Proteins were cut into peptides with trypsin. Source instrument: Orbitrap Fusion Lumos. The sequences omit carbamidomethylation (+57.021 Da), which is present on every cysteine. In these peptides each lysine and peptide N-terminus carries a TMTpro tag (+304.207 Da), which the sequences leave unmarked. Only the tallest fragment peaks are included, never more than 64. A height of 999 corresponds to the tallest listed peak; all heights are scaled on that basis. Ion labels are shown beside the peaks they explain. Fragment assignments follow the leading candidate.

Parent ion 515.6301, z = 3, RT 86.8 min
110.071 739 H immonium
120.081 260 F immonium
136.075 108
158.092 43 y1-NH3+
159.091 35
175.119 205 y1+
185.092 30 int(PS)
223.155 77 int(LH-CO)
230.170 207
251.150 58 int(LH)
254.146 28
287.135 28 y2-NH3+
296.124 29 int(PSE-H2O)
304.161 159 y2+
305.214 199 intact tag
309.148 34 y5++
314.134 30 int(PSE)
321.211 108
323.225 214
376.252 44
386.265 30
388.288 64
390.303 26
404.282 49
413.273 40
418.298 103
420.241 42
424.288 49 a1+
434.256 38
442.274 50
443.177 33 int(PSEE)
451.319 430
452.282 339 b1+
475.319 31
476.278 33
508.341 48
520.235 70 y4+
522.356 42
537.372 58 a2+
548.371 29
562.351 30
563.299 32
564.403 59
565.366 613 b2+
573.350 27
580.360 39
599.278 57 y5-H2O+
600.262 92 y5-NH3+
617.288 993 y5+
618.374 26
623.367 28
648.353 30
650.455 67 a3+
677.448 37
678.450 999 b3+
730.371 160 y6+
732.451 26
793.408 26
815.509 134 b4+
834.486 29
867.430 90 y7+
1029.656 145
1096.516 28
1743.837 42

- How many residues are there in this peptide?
  It contains 10 residues.

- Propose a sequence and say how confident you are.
  FILHIPSEER (prob. 0.99)

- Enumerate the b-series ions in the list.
  b1, b2, b3 and b4.

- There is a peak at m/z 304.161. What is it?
  m/z 304.161 is labelled y2+, which refers to the last 2 residues (ER), charge 1+.

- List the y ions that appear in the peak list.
  y1, y2, y4, y5, y6 and y7.